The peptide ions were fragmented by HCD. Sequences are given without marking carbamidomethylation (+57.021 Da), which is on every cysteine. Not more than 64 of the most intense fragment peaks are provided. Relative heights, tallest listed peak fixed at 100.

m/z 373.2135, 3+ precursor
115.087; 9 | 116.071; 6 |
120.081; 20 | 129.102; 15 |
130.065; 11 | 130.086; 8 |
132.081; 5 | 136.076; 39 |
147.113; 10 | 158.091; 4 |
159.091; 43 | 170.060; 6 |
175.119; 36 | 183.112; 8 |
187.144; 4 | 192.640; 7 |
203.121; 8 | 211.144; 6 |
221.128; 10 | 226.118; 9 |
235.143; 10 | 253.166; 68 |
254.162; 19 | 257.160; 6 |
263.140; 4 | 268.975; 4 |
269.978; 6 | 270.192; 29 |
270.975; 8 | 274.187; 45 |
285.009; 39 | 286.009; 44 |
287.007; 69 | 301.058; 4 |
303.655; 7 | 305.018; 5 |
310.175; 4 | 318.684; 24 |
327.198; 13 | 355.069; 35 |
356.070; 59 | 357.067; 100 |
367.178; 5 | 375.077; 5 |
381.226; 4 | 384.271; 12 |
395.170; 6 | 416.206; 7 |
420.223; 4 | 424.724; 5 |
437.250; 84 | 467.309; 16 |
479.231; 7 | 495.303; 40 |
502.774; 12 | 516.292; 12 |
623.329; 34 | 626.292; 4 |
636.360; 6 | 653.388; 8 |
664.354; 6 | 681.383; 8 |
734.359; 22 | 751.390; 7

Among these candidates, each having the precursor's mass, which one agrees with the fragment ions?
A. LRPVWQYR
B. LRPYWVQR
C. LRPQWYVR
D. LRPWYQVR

Answer: C
Tally of matched b and y ions: 5 for A, 5 for B, 10 for C and 6 for D.

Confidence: very high, 99%
Labelled peaks: {"Y immonium": 136.076, "y1-NH3+": 158.091, "W immonium": 159.091, "y1+": 175.119, "internal-PQ": 226.118, "internal-YV-CO": 235.143, "b2-NH3+": 253.166, "internal-RP": 254.162, "y2-NH3+": 257.160, "internal-YV": 263.140, "b2+": 270.192, "y2+": 274.187, "y4-NH3++": 303.655, "y6-NH3++": 416.206, "y3-NH3+": 420.223, "y6++": 424.724, "y3+": 437.250, "a4+": 467.309, "b4+": 495.303, "y7++": 502.774, "y4+": 623.329, "a5+": 653.388, "b5-NH3+": 664.354, "b5+": 681.383, "y5-NH3+": 734.359, "y5+": 751.390}